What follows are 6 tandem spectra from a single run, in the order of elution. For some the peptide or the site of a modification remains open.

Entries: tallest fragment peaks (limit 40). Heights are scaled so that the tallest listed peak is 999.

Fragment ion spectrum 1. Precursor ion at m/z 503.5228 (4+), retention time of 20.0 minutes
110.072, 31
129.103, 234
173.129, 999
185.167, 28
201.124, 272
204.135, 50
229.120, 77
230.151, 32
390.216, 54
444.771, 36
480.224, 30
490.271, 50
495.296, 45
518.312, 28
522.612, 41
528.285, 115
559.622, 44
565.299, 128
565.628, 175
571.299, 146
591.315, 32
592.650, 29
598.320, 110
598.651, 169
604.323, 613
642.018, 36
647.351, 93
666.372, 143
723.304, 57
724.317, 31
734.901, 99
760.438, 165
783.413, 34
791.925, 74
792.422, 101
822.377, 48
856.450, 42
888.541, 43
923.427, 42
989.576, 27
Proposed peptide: SLVENHGGEVTKLEKWGK
Match probability: 0.99
Close rivals: none found
Modified residues: none; Elemental formula: C89H143N25O28; Backbone bonds with an ion: 14 of 17; Source protein: Small ribosomal subunit protein bS6 (rpsF, A0A1M6D3X8)
Ions assigned:
110.072, 31 <immonium H>
129.103, 234 <y(1)-H2O>
173.129, 999 <a(2)>
185.167, 28 <none>
201.124, 272 <b(2)>
204.135, 50 <y(2)>
229.120, 77 <int(VE)>
230.151, 32 <int(TK)>
390.216, 54 <y(3)>
444.771, 36 <y(7)++>
480.224, 30 <int(VENH)>
490.271, 50 <y(13)+++>
495.296, 45 <y(8)++>
518.312, 28 <y(4)>
522.612, 41 <none>
528.285, 115 <y(14)+++>
559.622, 44 <none>
565.299, 128 <none>
565.628, 175 <none>
571.299, 146 <y(15)+++>
591.315, 32 <none>
592.650, 29 <none>
598.320, 110 <none>
598.651, 169 <none>
604.323, 613 <y(16)+++>
642.018, 36 <y(17)+++>
647.351, 93 <y(5)>
666.372, 143 <y(12)++>
723.304, 57 <none>
724.317, 31 <none>
734.901, 99 <y(13)++>
760.438, 165 <y(6)>
783.413, 34 <y(14)-NH3++>
791.925, 74 <y(14)++>
792.422, 101 <y(14)++ isotope>
822.377, 48 <none>
856.450, 42 <y(15)++>
888.541, 43 <y(7)>
923.427, 42 <b(9)>
989.576, 27 <y(8)>

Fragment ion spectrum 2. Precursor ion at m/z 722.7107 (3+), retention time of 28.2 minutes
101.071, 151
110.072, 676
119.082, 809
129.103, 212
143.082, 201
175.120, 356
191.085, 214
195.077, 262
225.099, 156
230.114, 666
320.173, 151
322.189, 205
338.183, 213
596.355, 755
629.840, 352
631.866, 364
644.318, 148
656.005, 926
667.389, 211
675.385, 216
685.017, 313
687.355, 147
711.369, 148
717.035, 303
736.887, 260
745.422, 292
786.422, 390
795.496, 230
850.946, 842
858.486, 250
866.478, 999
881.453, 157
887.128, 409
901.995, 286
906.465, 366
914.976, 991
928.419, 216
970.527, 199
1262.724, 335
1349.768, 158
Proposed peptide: LSHQEVVDVMAENVGNLRR
Match probability: 0.90
Close rivals: none found
Modified residues: none; Elemental formula: C90H152N30O30S; Backbone bonds with an ion: 9 of 18; Source protein: Probable 6-oxopurine nucleoside phosphorylase (SAMN02745219_01221, A0A1M6EJX7)
Ions assigned:
101.071, 151 <immonium Q>
110.072, 676 <immonium H>
119.082, 809 <none>
129.103, 212 <none>
143.082, 201 <none>
175.120, 356 <y(1)>
191.085, 214 <none>
195.077, 262 <none>
225.099, 156 <none>
230.114, 666 <none>
320.173, 151 <b(3)-H2O>
322.189, 205 <none>
338.183, 213 <b(3)>
596.355, 755 <none>
629.840, 352 <y(11)++>
631.866, 364 <none>
644.318, 148 <none>
656.005, 926 <y(17)+++>
667.389, 211 <none>
675.385, 216 <none>
685.017, 313 <y(18)+++>
687.355, 147 <y(12)++>
711.369, 148 <none>
717.035, 303 <precursor-NH3+++>
736.887, 260 <y(13)++>
745.422, 292 <none>
786.422, 390 <y(14)++>
795.496, 230 <none>
850.946, 842 <y(15)++>
858.486, 250 <none>
866.478, 999 <none>
881.453, 157 <none>
887.128, 409 <none>
901.995, 286 <none>
906.465, 366 <y(16)-NH3++>
914.976, 991 <y(16)++>
928.419, 216 <none>
970.527, 199 <none>
1262.724, 335 <none>
1349.768, 158 <none>

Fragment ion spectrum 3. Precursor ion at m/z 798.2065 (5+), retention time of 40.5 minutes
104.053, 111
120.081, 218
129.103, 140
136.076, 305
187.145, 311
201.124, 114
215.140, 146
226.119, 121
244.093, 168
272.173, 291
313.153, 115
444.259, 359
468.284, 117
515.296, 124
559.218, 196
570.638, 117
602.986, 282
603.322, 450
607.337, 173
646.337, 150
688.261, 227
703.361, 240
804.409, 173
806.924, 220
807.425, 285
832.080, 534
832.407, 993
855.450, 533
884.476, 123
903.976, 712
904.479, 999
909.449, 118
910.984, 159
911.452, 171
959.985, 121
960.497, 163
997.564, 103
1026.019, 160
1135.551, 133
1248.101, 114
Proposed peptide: TIGQKLQDLFSYVPGASMDEPPPLTTYKEHELEPR
Match probability: 0.90
Close rivals: none found
Modified residues: none; Elemental formula: C179H276N44O57S; Backbone bonds with an ion: 10 of 34; Source protein: Formate dehydrogenase subunit beta (SAMN02745219_00997, A0A1M6DTW8)
Ions assigned:
104.053, 111 <immonium M>
120.081, 218 <immonium F>
129.103, 140 <none>
136.076, 305 <immonium Y>
187.145, 311 <a(2)>
201.124, 114 <none>
215.140, 146 <b(2)>
226.119, 121 <int(PGA)>
244.093, 168 <int(QD)>
272.173, 291 <y(2)>
313.153, 115 <int(PGAS)>
444.259, 359 <none>
468.284, 117 <none>
515.296, 124 <none>
559.218, 196 <int(PGASMD)>
570.638, 117 <y(14)+++>
602.986, 282 <y(15)+++>
603.322, 450 <y(15)+++ isotope>
607.337, 173 <b(11)-H2O++>
646.337, 150 <none>
688.261, 227 <none>
703.361, 240 <none>
804.409, 173 <none>
806.924, 220 <y(13)++>
807.425, 285 <y(13)++ isotope>
832.080, 534 <y(22)+++>
832.407, 993 <none>
855.450, 533 <y(14)++>
884.476, 123 <b(8)>
903.976, 712 <y(15)++>
904.479, 999 <y(15)++ isotope>
909.449, 118 <y(7)>
910.984, 159 <none>
911.452, 171 <none>
959.985, 121 <b(18)-H2O++>
960.497, 163 <b(18)-NH3++>
997.564, 103 <b(9)>
1026.019, 160 <y(17)++>
1135.551, 133 <none>
1248.101, 114 <none>

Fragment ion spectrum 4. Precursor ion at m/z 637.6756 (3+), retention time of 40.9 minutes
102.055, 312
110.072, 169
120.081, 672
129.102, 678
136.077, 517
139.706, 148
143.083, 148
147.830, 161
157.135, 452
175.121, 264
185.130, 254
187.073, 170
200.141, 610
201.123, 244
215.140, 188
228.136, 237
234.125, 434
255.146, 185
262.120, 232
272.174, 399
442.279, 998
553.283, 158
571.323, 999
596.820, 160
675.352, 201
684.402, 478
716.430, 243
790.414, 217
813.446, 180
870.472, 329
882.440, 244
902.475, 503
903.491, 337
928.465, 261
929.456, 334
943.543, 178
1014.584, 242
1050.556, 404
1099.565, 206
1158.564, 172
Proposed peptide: not identified

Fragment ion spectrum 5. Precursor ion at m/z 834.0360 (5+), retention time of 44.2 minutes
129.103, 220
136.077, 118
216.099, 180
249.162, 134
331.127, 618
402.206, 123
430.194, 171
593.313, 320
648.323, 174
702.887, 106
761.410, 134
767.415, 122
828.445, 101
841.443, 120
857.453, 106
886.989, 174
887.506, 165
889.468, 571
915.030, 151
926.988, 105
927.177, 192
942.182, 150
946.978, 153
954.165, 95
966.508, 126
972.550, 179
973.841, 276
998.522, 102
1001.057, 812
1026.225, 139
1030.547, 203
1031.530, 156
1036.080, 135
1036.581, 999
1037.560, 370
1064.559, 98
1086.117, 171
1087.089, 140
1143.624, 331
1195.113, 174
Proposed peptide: KFGSPMITNDGVTIAREIELTDPFENM[+15.9949]GAQLVKEVATK
Match probability: 0.60
Close rivals: none found
Ions assigned:
129.103, 220 <y(1)-H2O>
136.077, 118 <none>
216.099, 180 <none>
249.162, 134 <none>
331.127, 618 <int(TND)>
402.206, 123 <none>
430.194, 171 <none>
593.313, 320 <y(16)+++>
648.323, 174 <b(6)>
702.887, 106 <y(13)++>
761.410, 134 <b(7)>
767.415, 122 <y(14)++>
828.445, 101 <none>
841.443, 120 <none>
857.453, 106 <none>
886.989, 174 <none>
887.506, 165 <none>
889.468, 571 <y(16)++>
915.030, 151 <none>
926.988, 105 <none>
927.177, 192 <none>
942.182, 150 <none>
946.978, 153 <y(17)++>
954.165, 95 <none>
966.508, 126 <none>
972.550, 179 <none>
973.841, 276 <y(26)+++>
998.522, 102 <none>
1001.057, 812 <none>
1026.225, 139 <none>
1030.547, 203 <b(19)++>
1031.530, 156 <none>
1036.080, 135 <none>
1036.581, 999 <none>
1037.560, 370 <none>
1064.559, 98 <none>
1086.117, 171 <none>
1087.089, 140 <b(20)++>
1143.624, 331 <none>
1195.113, 174 <b(22)++>

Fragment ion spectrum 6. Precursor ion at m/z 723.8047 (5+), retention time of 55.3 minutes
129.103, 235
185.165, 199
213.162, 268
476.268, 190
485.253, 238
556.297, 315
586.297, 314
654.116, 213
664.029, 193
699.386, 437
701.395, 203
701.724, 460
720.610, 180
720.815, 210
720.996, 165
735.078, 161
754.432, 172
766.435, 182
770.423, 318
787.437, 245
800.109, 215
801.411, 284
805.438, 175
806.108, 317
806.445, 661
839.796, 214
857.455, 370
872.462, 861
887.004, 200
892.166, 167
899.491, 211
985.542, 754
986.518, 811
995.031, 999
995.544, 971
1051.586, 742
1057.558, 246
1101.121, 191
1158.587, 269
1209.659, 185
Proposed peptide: KAMLEDIAILTGGTVISEELGLKLDKATIDMLGR
Match probability: 0.90
Close rivals: none found
Modified residues: none; Elemental formula: C158H276N40O51S2; Backbone bonds with an ion: 12 of 33; Source protein: Chaperonin GroEL (groEL, A0A1M6E6S5)
Ions assigned:
129.103, 235 <none>
185.165, 199 <int(VI-CO)>
213.162, 268 <int(VI)>
476.268, 190 <y(4)>
485.253, 238 <none>
556.297, 315 <none>
586.297, 314 <none>
654.116, 213 <none>
664.029, 193 <none>
699.386, 437 <b(14)-NH3++>
701.395, 203 <y(19)+++>
701.724, 460 <y(19)+++ isotope>
720.610, 180 <none>
720.815, 210 <none>
720.996, 165 <none>
735.078, 161 <none>
754.432, 172 <none>
766.435, 182 <none>
770.423, 318 <none>
787.437, 245 <none>
800.109, 215 <none>
801.411, 284 <b(7)>
805.438, 175 <y(7)>
806.108, 317 <y(23)+++>
806.445, 661 <y(23)+++ isotope>
839.796, 214 <y(24)+++>
857.455, 370 <none>
872.462, 861 <b(8)>
887.004, 200 <y(16)++>
892.166, 167 <none>
899.491, 211 <none>
985.542, 754 <b(9)>
986.518, 811 <b(19)++>
995.031, 999 <y(18)++>
995.544, 971 <none>
1051.586, 742 <y(19)++>
1057.558, 246 <none>
1101.121, 191 <y(20)++>
1158.587, 269 <none>
1209.659, 185 <none>

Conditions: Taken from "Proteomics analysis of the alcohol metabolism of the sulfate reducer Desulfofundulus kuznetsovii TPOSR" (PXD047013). The sample was prepared from Desulfofundulus sp. TPOSR. The sample: strain: TPOSR (DSM 110707); genome: GCF_011393055.1; material: cells; treatment: lactate (20 mM) as electron donor; time: mid-exponential phase. Proteolysis: trypsin. Spectra were recorded on Orbitrap Exploris 480 using HCD fragmentation.